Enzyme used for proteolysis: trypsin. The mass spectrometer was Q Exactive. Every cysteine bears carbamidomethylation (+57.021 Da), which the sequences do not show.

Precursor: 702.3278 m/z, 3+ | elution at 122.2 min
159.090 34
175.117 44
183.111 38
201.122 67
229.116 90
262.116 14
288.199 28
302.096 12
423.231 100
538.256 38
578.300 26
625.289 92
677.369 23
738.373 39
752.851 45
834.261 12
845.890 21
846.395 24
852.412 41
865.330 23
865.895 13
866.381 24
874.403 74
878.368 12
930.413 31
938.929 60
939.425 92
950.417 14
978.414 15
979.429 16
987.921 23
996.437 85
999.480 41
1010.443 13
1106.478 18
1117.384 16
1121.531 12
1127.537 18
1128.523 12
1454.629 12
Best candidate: no peptide assigned